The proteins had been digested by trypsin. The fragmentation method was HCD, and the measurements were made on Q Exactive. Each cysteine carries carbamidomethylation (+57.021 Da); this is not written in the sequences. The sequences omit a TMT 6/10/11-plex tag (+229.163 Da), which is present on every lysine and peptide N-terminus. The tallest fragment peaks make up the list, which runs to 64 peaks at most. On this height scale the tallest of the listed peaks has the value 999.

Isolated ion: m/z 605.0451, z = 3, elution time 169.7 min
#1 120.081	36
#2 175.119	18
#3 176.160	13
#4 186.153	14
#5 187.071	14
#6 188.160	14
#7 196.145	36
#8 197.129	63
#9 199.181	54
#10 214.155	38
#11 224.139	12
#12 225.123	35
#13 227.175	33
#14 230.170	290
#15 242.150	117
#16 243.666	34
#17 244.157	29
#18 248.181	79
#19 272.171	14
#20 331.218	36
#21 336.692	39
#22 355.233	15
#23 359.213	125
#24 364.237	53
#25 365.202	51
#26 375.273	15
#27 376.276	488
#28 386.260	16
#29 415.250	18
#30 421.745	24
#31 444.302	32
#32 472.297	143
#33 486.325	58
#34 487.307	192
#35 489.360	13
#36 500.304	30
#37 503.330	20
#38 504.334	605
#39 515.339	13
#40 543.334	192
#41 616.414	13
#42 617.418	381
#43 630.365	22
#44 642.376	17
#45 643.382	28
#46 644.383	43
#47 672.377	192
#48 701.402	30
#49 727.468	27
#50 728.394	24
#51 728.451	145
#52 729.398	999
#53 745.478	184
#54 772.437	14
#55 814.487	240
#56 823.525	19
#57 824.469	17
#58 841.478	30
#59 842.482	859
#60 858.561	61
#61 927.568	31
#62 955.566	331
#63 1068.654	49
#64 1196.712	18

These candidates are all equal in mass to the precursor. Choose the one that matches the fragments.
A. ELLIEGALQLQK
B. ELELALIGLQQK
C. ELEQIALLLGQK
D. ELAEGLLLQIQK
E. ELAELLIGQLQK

D fits best. Counting the matched b and y ions gives 10 for A, 6 for B, 7 for C, 15 for D and 10 for E.

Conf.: 99%
Fragment annotation:
  187.07 int(EG)
  199.18 int(LL-CO)
  214.16 int(LQ-CO)
  227.18 int(LL)
  230.17 cleaved tag
  242.15 int(LQ)
  244.16 y2-NH3++
  331.22 a1
  355.23 int(LLQ)
  359.21 b1
  376.28 y1
  444.30 a2
  472.30 b2
  486.33 y6++
  487.31 y2-NH3
  504.33 y2
  515.34 a3
  543.33 b3
  617.42 y3
  644.38 a4
  672.38 b4
  701.40 a5
  727.47 y4-H2O
  728.45 y4-NH3
  729.40 b5
  745.48 y4
  814.49 a6
  824.47 b6-H2O
  842.48 b6
  858.56 y5
  927.57 a7
  955.57 b7
  1068.65 b8
  1196.71 b9